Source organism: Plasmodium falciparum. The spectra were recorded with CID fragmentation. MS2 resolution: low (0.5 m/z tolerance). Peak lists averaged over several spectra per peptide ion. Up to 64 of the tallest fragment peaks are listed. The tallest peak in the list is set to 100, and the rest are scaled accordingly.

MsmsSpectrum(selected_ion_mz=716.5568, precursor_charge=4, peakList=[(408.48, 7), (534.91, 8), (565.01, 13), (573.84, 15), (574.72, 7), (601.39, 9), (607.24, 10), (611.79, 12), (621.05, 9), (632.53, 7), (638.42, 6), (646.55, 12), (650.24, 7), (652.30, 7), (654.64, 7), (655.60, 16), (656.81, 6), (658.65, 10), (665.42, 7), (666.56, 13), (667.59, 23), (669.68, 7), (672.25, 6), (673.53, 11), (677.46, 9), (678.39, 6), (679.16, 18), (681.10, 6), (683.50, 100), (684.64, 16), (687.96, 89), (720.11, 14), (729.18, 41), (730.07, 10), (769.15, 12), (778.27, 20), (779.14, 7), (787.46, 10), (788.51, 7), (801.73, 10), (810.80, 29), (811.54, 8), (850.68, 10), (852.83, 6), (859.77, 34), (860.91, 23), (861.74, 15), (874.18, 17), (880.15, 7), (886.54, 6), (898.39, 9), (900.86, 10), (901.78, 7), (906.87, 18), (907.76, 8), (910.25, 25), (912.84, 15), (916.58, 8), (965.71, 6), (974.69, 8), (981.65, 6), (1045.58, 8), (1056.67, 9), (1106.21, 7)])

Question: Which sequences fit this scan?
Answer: GNNKDEEEETYFS(+79.97)GREEDEKLHK
Est. probability: 85%
Runners-up: GNNKDEEEETY(+79.97)FSGREEDEKLHK (10%); GNNKDEEEET(+79.97)YFSGREEDEKLHK (5%)
The fragments leave the site open.

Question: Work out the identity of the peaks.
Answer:
  573.84 b_10++
  621.05 y_10++
  655.60 b_11++ or y_11-H3PO4++
  729.18 b_12++ or y_12-H3PO4++
  778.27 y_12++
  787.46 b_7
  859.77 y_13++
  898.39 y_7 or b_8-H2O
  974.69 y_15++ or b_16-H2O++
  1045.58 b_9
  1056.67 b_18-H3PO4++

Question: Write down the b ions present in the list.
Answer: b7, b9 and b10.

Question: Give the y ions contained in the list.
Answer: y10, y12 and y13.

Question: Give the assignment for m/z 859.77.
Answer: m/z 859.77 represents y_13++, namely the last 13 residues (YFSGREEDEKLHK), charge 2+.